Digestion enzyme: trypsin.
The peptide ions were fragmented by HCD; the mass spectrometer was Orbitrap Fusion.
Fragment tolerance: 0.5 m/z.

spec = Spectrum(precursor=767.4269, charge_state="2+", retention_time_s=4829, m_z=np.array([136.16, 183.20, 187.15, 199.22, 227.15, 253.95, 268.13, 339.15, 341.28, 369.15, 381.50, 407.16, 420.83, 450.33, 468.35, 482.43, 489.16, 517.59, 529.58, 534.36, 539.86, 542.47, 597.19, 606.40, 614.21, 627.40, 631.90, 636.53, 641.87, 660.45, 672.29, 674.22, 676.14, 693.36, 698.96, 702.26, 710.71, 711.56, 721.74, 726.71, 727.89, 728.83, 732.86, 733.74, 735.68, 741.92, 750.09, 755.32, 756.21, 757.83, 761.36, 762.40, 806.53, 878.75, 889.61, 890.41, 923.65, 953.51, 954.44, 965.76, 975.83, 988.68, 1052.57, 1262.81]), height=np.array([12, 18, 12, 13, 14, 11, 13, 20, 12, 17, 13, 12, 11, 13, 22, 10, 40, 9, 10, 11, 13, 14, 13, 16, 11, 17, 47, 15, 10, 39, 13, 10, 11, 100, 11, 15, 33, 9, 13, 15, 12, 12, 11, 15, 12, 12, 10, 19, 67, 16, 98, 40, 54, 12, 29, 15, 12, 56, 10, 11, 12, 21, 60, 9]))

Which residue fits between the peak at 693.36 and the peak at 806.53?
The distance between the peaks is 113.17, which fits the residue mass of leucine or isoleucine (L/I), 113.08.

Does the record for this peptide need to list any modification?
Yes, this peptide carries oxidation on M7.

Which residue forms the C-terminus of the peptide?
Arginine (R).

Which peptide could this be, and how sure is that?
#1 ITGPIVM(+15.99)IGFGSIGR (0.99)

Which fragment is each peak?
| m/z | ion |
|---|---|
| 693.36 | y7 |
| 1052.57 | y10 |
| 953.51 | y9 |
| 806.53 | y8 |
| 631.90 | y12(2+) |
| 489.16 | y5 |
| 660.45 | y13(2+) |
| 710.71 | y14(2+) |
| 369.15 | b4 |
| 636.53 | y6 |
| 187.15 | a2 |
| 341.28 | a4 |
| 954.44 | y9 M+1 |
| 482.43 | b5 |
| 1262.81 | y12 |

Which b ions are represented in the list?
b4 and b5.